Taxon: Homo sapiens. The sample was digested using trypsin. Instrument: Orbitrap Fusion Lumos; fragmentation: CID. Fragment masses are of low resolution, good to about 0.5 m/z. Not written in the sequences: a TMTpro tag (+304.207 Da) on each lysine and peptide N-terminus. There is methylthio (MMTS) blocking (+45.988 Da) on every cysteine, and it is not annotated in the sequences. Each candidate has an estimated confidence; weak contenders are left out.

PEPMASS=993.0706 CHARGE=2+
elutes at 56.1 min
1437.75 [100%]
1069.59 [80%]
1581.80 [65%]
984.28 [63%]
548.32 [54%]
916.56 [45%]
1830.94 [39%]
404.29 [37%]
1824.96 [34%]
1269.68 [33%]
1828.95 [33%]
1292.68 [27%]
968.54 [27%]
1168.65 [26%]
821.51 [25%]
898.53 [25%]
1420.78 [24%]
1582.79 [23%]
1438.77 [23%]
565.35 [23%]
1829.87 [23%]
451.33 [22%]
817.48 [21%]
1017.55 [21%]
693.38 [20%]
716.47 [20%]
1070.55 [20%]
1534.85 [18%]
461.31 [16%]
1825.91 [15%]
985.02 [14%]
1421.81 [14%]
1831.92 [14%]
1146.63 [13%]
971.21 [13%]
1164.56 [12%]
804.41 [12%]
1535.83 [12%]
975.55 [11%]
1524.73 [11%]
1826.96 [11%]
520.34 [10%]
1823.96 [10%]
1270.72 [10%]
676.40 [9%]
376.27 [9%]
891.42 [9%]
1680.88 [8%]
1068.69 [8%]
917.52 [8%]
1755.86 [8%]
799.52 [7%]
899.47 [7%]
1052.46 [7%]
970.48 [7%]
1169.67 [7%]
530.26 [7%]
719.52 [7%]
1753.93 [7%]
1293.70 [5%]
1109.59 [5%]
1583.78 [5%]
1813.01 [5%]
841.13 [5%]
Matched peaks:
y1: 451.33
y2: 565.35
y3: 693.38
y4: 821.51
y5: 968.54
y6: 1069.59
y7: 1168.65
y8: 1269.68
y10: 1437.75
y10^2+: 719.52
y11: 1524.73
y12: 1581.80
b1: 404.29
b2: 461.31
b3: 548.32
b5: 716.47
b6: 817.48
b7: 916.56
b8: 1017.55
b9: 1164.56
b10: 1292.68
b11: 1420.78
b12: 1534.85
y3-17: 676.40
y4-17: 804.41
y6-17: 1052.46
b3-18: 530.26
b6-18: 799.52
b7-18: 898.53
b9-18: 1146.63
a1: 376.27
a3: 520.34
precursor-18^2+: 984.28
precursor-17^2+: 985.02
b7-18 iso1: 899.47
b7 iso1: 917.52
y6 iso1: 1070.55
y7 iso1: 1169.67
y8 iso1: 1270.72
b10 iso1: 1293.70
b11 iso1: 1421.81
y10 iso1: 1438.77
b12 iso1: 1535.83
y12 iso1: 1582.79
What it could be:
- VGSPATVTFQQNK	99%
Modifications: only the fixed ones
Theoretical neutral mass: 1984.1239 Da
Precursor error: +1.4 ppm
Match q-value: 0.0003
Protein: Nucleosome-remodeling factor subunit BPTF (BPTF, Q12830)
Position in protein: 2096-2108
Protein's organism: Homo sapiens
Residues the ladder does not order: P4-A5